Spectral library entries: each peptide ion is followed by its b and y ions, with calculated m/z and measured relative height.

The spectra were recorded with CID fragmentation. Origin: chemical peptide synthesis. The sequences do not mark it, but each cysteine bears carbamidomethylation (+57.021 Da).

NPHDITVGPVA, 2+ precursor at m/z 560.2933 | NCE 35
189.123   1 "y2"
212.103   1 "b2"
286.176   6 "y3"
289.140   1 "b5^2"
339.664   1 "b6^2"
343.198   31 "y4"
349.162   1 "b3"
389.198   1 "b7^2"
442.266   11 "y5"
464.189   2 "b4"
466.235   8 "b9^2"
503.272   3 "y10^2"
515.769   100 "b10^2"
543.314   15 "y6"
577.273   9 "b5"
656.398   1 "y7"
678.321   11 "b6"
771.425   1 "y8"
777.389   37 "b7"
834.410   10 "b8"
908.484   1 "y9"
931.463   1 "b9"
1030.532   1 "b10"

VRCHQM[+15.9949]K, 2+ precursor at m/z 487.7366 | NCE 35
147.113   22 "y1"
256.177   9 "b2"
277.137   5 "b4^2"
280.136   1 "y4^2"
294.148   18 "y2"
341.166   100 "b5^2"
360.152   22 "y5^2"
414.684   61 "b6^2"
416.207   27 "b3"
422.207   12 "y3"
438.202   34 "y6^2"
553.266   52 "b4"
559.266   9 "y4"
681.325   57 "b5"
719.296   13 "y5"
828.360   21 "b6"
875.397   1 "y6"

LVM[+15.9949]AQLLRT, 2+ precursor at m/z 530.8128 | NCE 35
213.160   8 "b2"
276.167   25 "y2"
315.700   1 "y5^2"
351.219   1 "y6^2"
360.195   12 "b3"
389.251   16 "y3"
424.737   28 "y7^2"
431.232   5 "b4"
471.284   100 "b8^2"
474.271   6 "y8^2"
502.335   15 "y4"
559.291   7 "b5"
630.393   11 "y5"
672.375   11 "b6"
701.430   23 "y6"
785.459   19 "b7"
848.466   32 "y7"
941.560   1 "b8"
947.534   1 "y8"

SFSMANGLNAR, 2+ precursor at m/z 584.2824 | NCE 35
175.119   4 "y1"
235.108   15 "b2"
246.156   12 "y2"
322.140   23 "b3"
358.196   2 "y7^2"
360.199   55 "y3"
423.716   3 "y8^2"
453.180   7 "b4"
467.232   35 "y9^2"
473.283   16 "y4"
524.217   33 "b5"
530.305   67 "y5"
540.766   5 "y10^2"
638.260   10 "b6"
644.347   100 "y6"
695.282   4 "b7"
715.385   99 "y7"
808.366   10 "b8"
846.425   30 "y8"
922.409   8 "b9"
933.457   64 "y9"
993.446   6 "b10"
1080.526   1 "y10"

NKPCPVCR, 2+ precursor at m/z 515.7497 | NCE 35
175.119   1 "y1"
243.145   8 "b2"
266.139   1 "y4^2"
299.144   1 "b5^2"
335.150   1 "y2"
340.198   1 "b3"
346.154   1 "y5^2"
394.681   13 "y6^2"
434.218   1 "y3"
458.728   5 "y7^2"
500.229   2 "b4"
531.271   5 "y4"
691.301   2 "y5"
696.350   1 "b6"
788.354   100 "y6"
856.380   1 "b7"
916.449   1 "y7"

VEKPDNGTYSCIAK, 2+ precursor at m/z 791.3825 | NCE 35
229.118   1 "b2"
357.213   2 "b3"
370.682   1 "b7^2"
421.206   1 "b8^2"
450.218   1 "y8^2"
454.266   1 "b4"
491.265   1 "y4"
507.240   1 "y9^2"
546.254   1 "b10^2"
569.293   10 "b5"
578.297   8 "y5"
613.280   7 "y11^2"
626.269   3 "b11^2"
677.327   50 "y12^2"
683.336   7 "b6"
718.330   4 "b13^2"
740.357   3 "b7"
741.360   6 "y6"
741.848   6 "y13^2"
841.405   1 "b8"
842.408   4 "y7"
899.429   11 "y8"
1004.468   2 "b9"
1013.472   21 "y9"
1091.500   2 "b10"
1128.499   4 "y10"
1225.552   100 "y11"
1251.531   1 "b11"
1353.647   2 "y12"
1364.615   3 "b12"
1435.652   3 "b13"
1482.689   1 "y13"

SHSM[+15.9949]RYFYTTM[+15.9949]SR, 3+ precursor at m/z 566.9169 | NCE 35
175.119   1 "y1"
205.097   1 "y3^2"
225.098   22 "b2"
230.086   1 "b4^2"
255.621   1 "y4^2"
262.151   1 "y2"
306.145   1 "y5^2"
308.137   1 "b5^2"
312.130   2 "b3"
387.676   1 "y6^2"
389.669   4 "b6^2"
409.186   2 "y3"
459.166   1 "b4"
461.210   1 "y7^2"
463.203   14 "b7^2"
510.234   9 "y4"
544.735   17 "b8^2"
595.258   6 "b9^2"
611.282   14 "y5"
615.267   1 "b5"
620.793   2 "y9^2"
645.782   1 "b10^2"
694.310   20 "y10^2"
719.300   2 "b11^2"
737.826   100 "y11^2"
762.816   1 "b12^2"
774.345   13 "y6"
778.330   1 "b6"
921.413   3 "y7"
925.398   2 "b7"
1084.477   1 "y8"
1088.462   1 "b8"
1189.510   1 "b9"
1290.557   1 "b10"

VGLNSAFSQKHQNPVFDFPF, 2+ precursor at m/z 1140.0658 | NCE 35
384.224   1 "b4"
410.207   7 "y3"
471.256   1 "b5"
516.777   1 "b10^2"
525.234   2 "y4"
542.293   1 "b6"
585.307   1 "b11^2"
624.296   1 "y10^2"
649.336   1 "b12^2"
672.303   5 "y5"
688.343   1 "y11^2"
689.362   3 "b7"
706.357   3 "b13^2"
752.373   1 "y12^2"
754.884   1 "b14^2"
771.371   1 "y6"
776.394   1 "b8"
795.889   2 "y13^2"
804.418   9 "b15^2"
868.424   13 "y7"
869.423   8 "y14^2"
877.952   12 "b16^2"
904.452   6 "b9"
935.466   45 "b17^2"
948.457   3 "y16^2"
982.467   5 "y8"
1005.479   4 "y17^2"
1009.000   100 "b18^2"
1032.547   6 "b10"
1057.526   9 "b19^2"
1062.021   2 "y18^2"
1090.532   4 "y19^2"
1110.526   4 "y9"
1169.606   1 "b11"
1247.584   6 "y10"
1297.665   12 "b12"
1375.679   5 "y11"
1411.708   29 "b13"
1503.738   2 "y12"
1508.760   1 "b14"
1590.770   8 "y13"
1607.829   10 "b15"
1737.838   3 "y14"
1754.897   2 "b16"
1808.875   1 "y15"
1869.924   8 "b17"

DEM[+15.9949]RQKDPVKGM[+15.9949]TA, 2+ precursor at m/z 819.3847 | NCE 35
245.077   1 "b2"
392.112   1 "b3"
523.254   11 "y5"
548.213   1 "b4"
558.261   6 "b9^2"
622.309   23 "b10^2"
622.323   23 "y6"
623.832   2 "y11^2"
676.272   4 "b5"
697.350   17 "y12^2"
719.376   95 "y7"
724.337   9 "b12^2"
761.871   26 "y13^2"
774.861   12 "b13^2"
804.367   15 "b6"
834.403   5 "y8"
919.394   100 "b7"
962.498   1 "y9"
1090.556   1 "y10"
1115.515   9 "b9"
1243.610   7 "b10"
1246.657   1 "y11"

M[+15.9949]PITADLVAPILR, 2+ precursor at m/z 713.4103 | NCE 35
245.095   9 "b2"
288.203   3 "y2"
358.180   23 "b3"
391.268   1 "y7^2"
401.287   4 "y3"
459.227   10 "b4"
484.300   2 "y9^2"
498.340   87 "y4"
530.264   9 "b5"
534.824   1 "y10^2"
569.377   100 "y5"
591.366   6 "y11^2"
639.893   6 "y12^2"
645.291   28 "b6"
668.445   62 "y6"
758.375   16 "b7"
781.529   32 "y7"
857.444   33 "b8"
896.556   49 "y8"
928.481   32 "b9"
967.594   47 "y9"
1025.534   1 "b10"
1068.641   80 "y10"
1138.618   2 "b11"
1181.725   15 "y11"
1251.702   5 "b12"
1278.778   3 "y12"